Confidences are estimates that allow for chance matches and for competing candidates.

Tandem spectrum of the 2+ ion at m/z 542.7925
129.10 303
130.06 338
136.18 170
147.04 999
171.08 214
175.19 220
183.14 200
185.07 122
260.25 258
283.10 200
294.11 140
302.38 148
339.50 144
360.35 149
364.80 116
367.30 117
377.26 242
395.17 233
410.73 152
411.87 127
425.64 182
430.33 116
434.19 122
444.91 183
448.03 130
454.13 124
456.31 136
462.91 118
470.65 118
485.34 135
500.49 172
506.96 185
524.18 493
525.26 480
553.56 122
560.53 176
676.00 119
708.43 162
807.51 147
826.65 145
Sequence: EKHEK(ac)MLK, probability 30% / (ac)-EKHEKMLK, probability 10% / GAPRGGGRGGSR, probability 10%
Observed mass: 1083.570 Da
Ions assigned (top candidate):
147.04: y(1) +K
260.25: y(2) +L
395.17: b(3) +EKH
524.18: b(4) +E
129.10: y(1)-H2O
130.06: y(1)-NH3
377.26: b(3)-H2O
367.30: a(3)

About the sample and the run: The sample is from Mus musculus. The study maps phosphorylation sites on connexin 37 that regulate growth arrest, proliferation or death. Rat insulinoma cells inducibly expressing mouse Cx37 were induced with doxycycline for 24 h, left untreated or treated with a PKC activator (phorbol ester) or a PKC inhibitor (bisindolylmaleimide), and Cx37 was immunoprecipitated for phosphosite mapping. Experimental condition: strain: iRin37-WT (rat insulinoma cell line); material: cells, immunoprecipitated Cx37 gel band; genotype: doxycycline-inducible wild type Cx37; time: 24 h doxycycline induction; extract: Cx37 immunoprecipitation, in-gel trypsin digest. The mass spectrometer was Orbitrap Fusion Lumos. Fragment m/z values are accurate only to about 0.5.